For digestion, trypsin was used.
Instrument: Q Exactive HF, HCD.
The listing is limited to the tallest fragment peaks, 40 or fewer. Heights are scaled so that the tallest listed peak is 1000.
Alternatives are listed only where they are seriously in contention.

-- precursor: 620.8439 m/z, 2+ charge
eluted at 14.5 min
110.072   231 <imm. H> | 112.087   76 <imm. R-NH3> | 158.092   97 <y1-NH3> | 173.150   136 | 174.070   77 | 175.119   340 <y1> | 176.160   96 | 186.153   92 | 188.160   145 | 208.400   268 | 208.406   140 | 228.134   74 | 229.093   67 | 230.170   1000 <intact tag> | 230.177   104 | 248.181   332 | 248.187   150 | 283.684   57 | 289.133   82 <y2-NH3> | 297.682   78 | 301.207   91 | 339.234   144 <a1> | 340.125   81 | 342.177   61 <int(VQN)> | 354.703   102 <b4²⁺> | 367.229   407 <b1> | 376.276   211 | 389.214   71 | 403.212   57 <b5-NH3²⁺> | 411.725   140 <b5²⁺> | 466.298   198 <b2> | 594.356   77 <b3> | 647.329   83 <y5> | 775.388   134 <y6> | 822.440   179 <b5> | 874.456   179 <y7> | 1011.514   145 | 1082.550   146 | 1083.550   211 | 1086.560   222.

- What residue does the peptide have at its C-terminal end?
  Arginine (R).

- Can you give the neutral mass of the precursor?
  The value is 1239.673 Da, the product of (m/z − 1.00728) and 2.

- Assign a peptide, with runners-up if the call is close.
  (tmt)-HVQNNLMR
Confidence: 99%

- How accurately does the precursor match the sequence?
  The mass error is +1.9 ppm, as the calculated m/z is 620.8427.